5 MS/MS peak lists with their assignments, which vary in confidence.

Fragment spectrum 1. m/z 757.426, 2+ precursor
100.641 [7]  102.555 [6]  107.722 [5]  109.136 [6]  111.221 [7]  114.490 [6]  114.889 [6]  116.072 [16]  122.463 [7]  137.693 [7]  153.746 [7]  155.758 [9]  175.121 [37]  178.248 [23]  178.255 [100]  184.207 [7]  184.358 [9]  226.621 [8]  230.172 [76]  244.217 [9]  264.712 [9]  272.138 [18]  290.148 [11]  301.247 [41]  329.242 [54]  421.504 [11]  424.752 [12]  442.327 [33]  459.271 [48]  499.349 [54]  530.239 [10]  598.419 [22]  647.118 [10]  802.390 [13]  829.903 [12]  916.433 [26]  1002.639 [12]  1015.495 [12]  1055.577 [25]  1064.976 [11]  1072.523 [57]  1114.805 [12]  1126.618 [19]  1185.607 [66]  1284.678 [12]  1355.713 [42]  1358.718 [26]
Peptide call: [+229.1629]-VIGVGGGGNN[+0.9840]AVNR, 0.98
Measured neutral mass: 1512.837 Da; Order taken from the database: G7-N10, V12-N13
Matched peaks:
ion	m/z
whole tag	230.172
y13	1185.607
y12	1072.523
b1	329.242
b3	499.349
y4	459.271
a1	301.247
y1	175.121
b2	442.327
y10	916.433
b10	1055.577
b4	598.419
b11	1126.618
y2-NH3	272.138
y8	802.390
y11	1015.495

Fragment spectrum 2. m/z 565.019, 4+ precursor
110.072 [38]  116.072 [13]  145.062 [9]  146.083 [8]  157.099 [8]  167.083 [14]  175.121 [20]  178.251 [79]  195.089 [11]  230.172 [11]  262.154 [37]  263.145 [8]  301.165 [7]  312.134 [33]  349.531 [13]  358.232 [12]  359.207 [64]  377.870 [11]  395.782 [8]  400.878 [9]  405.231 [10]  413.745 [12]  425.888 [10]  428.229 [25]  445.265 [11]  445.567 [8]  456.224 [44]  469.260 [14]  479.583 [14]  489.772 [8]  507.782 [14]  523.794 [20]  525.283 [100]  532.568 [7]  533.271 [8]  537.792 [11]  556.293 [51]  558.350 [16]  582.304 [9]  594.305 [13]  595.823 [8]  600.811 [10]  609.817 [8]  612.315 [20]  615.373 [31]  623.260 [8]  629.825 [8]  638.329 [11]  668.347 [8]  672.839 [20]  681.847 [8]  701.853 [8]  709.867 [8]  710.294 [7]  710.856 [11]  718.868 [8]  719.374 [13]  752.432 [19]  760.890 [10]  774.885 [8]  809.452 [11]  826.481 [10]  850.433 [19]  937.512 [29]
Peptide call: [+229.1629]-QSLGHGQHGSGSGQSPS[+79.9663]PSR, 0.98
Measured neutral mass: 2256.047 Da; Order taken from the database: G13-Q14, P16-S17
Matched peaks:
ion	m/z
y5-H3PO4	525.283
y3	359.207
Imm-H	110.072
y2	262.154
y5++	312.134
b4	615.373
b7	937.512
y4-H3PO4	428.229
y1	175.121
y6-H3PO4	612.315
b12-H2O++	672.839
b5	752.432
b3	558.350
b7++	469.260
b1	358.232
b2	445.265
whole tag	230.172
b6	809.452
int(GH)	195.089
b8++	537.792
b11++	638.329
b9+++	377.870
b10-H2O++	600.811
b11+++	425.888
b6++	405.231
int(GS)	145.062
b10++	609.817
y5	623.260
y5-H3PO4++	263.145
b12++	681.847
y6	710.294

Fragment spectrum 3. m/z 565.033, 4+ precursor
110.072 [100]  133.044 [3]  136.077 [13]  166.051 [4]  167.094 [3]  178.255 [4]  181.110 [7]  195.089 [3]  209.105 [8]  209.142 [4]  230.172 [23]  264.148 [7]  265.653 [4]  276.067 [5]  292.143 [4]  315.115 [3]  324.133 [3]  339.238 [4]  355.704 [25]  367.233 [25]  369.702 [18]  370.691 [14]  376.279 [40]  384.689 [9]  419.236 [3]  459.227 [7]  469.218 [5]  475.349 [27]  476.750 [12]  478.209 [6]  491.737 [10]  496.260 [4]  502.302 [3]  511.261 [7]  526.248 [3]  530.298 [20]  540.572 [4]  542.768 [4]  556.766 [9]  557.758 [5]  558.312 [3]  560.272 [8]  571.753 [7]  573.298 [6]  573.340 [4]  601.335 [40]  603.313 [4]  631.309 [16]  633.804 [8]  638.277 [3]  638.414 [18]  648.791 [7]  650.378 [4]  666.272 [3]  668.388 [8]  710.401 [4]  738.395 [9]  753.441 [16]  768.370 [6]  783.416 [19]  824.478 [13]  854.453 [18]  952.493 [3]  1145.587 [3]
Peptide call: [+229.1629]-HYAHEDC[+57.0215]PGHADYVK[+229.1629], 0.75
Measured neutral mass: 2256.103 Da
Matched peaks:
ion	m/z
Imm-H	110.072
y1	376.279
b3	601.335
y2	475.349
b1	367.233
whole tag	230.172
b2	530.298
b4++	369.702
y3	638.414
y4	753.441
y5	824.478
Imm-Y	136.077
b6++	491.737
b4	738.395
int(AH)	209.105
b7++	571.753
b9++	648.791
int(AH-CO)	181.110
int(PGHAD)	478.209
int(DC[+57.0215])	276.067
b12+++	540.572
a1	339.238
int(PGH)	292.143
a4	710.401
a3	573.340
b2++	265.653
int(C[+57.0215]PG)	315.115
a2	502.302
Imm-C(cam)	133.044
int(GH-CO)	167.094
y8++	558.312
int(GH)	195.089
int(HAD)	324.133

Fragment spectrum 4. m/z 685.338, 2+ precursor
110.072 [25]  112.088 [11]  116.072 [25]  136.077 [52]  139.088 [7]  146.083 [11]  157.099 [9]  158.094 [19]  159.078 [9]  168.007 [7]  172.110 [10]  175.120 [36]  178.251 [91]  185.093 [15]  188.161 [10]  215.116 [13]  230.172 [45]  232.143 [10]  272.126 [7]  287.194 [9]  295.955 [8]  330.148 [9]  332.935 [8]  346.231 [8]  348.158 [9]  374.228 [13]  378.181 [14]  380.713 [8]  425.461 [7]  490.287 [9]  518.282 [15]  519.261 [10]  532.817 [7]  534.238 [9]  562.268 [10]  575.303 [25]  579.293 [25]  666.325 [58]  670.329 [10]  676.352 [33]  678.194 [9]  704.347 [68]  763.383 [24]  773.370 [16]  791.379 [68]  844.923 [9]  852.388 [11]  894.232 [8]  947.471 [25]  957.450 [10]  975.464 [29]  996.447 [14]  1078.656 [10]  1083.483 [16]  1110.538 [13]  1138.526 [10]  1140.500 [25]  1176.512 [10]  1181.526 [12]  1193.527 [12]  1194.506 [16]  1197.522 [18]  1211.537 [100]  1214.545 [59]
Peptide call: [+229.1629]-GSGSGQ[+0.9840]SPSYGR, 0.99
Measured neutral mass: 1368.661 Da; Order taken from the database: G3-S4, P8-S9
Matched peaks:
ion	m/z
b6	704.347
b7	791.379
y6	666.325
Imm-Y	136.077
whole tag	230.172
y1	175.120
a6	676.352
b9	975.464
a9	947.471
b5	575.303
y5	579.293
a7	763.383
y1-NH3	158.094
y11	1083.483
b7-H2O	773.370
int(SP)	185.093
b4	518.282
y10	996.447
y3-NH3	378.181
b2	374.228
y2-NH3	215.116
a10	1110.538
y8	852.388
Imm-R-NH3	112.088
b9-H2O	957.450
y2	232.143
y5-NH3	562.268
b10	1138.526
int(PSY)	348.158
int(PSY-H2O)	330.148
b1	287.194
int(SP-CO)	157.099
a4	490.287
a2	346.231
int(SPS)	272.126

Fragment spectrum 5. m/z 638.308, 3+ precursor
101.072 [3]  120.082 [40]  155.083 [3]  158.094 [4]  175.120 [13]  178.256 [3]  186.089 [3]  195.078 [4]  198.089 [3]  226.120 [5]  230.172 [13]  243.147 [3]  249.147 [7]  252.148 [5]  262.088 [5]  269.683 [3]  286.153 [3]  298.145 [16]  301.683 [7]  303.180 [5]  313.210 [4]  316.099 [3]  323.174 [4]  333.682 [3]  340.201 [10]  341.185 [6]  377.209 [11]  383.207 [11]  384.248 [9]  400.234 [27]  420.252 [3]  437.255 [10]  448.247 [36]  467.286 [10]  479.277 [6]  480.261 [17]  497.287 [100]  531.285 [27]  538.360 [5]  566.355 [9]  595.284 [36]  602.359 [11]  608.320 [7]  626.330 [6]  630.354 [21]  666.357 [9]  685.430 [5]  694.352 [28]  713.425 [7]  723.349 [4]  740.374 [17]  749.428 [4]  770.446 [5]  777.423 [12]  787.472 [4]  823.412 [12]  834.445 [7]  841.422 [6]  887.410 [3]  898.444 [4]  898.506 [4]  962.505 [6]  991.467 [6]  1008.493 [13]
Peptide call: [+229.1629]-MAM[+31.9898]VFGQM[+15.9949]NEPPGAR, 0.50; or [+229.1629]-M[+31.9898]AMVFGQM[+15.9949]NEPPGAR, 0.40
Measured neutral mass: 1911.902 Da
Matched peaks (first sequence):
ion	m/z
y5	497.287
Imm-F	120.082
b3	595.284
b4	694.352
y4	400.234
y7	740.374
y5-NH3	480.261
y1	175.120
b7-H2O	1008.493
whole tag	230.172
b5-H2O	823.412
y4-NH3	383.207
a4	666.357
y6-H2O	608.320
y5++	249.147
b5	841.422
y6	626.330
int(PGA)	226.120
y3	303.180
int(M[+15.9949]N)	262.088
b6	898.444
y1-NH3	158.094
y7-NH3	723.349
int(PPGA)	323.174
int(GQ)	186.089
Imm-Q	101.072
int(PG)	155.083
y8	887.410
y3-NH3	286.153

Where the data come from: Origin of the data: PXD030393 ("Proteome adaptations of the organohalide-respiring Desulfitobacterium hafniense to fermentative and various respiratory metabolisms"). The sample was taken from Desulfitobacterium hafniense DCB-2. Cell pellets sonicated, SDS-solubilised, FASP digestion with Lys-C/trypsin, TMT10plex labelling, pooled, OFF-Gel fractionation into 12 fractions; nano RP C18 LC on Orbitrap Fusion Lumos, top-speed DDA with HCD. Proteins were cut into peptides with trypsin. Fragmentation: HCD; instrument: Orbitrap Fusion Lumos.